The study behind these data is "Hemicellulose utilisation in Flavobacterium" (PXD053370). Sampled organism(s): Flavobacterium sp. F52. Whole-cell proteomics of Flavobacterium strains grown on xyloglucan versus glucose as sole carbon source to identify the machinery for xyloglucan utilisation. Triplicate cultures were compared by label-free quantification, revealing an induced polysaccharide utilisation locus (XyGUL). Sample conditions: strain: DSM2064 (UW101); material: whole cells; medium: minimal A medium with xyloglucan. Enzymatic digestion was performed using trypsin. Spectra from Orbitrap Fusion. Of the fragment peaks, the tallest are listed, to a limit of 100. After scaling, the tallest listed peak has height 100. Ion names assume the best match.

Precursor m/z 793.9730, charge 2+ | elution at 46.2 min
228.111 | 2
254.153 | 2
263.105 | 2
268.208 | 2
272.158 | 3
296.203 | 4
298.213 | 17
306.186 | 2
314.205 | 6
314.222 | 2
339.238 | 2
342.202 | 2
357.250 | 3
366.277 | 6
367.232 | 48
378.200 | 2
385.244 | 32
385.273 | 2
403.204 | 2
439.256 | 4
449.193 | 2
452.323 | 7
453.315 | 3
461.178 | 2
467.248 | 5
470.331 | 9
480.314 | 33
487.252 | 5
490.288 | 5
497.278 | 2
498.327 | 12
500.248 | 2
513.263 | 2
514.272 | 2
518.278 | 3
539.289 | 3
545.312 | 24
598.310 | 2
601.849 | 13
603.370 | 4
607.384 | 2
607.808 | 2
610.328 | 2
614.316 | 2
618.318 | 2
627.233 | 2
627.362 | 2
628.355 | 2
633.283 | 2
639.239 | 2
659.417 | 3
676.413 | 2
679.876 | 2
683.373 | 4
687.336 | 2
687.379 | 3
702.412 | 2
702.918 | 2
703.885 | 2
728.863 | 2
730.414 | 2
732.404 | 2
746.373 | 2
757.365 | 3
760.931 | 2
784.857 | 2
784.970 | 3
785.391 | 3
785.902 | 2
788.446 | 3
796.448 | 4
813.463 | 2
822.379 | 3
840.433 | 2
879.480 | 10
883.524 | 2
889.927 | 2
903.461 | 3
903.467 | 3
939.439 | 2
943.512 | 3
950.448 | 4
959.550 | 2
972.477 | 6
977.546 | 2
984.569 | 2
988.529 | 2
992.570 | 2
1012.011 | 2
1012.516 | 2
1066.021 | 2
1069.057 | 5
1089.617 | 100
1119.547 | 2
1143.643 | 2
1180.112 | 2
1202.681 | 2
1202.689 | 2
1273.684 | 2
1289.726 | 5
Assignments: 490.288 y4, 603.370 y5 +I, 732.404 y6 +E, 879.480 y7 +F, 992.570 y8 +I, 1089.617 y9 +P, 545.312 y9++, 1202.689 y10 +L, 601.849 y10++, 1289.726 y11 +S, 298.213 b3 +AIL, 385.244 b4 +S, 498.327 b5 +L, 984.569 b9, 367.232 b4-H2O, 480.314 b5-H2O, 357.250 a4, 470.331 a5, 784.970 precursor-H2O++, 314.205 int(ILS), 487.252 int(PIFE)
Top candidate: AILSLPIFEITLEK 0.99
Theoretical neutral mass: 1585.9331 Da; Precursor error: -1.0 ppm; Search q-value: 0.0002; From protein: Formate-dependent phosphoribosylglycinamide formyltransferase (purT, A0AAC9CXQ6); Neutral mass: 1585.931 Da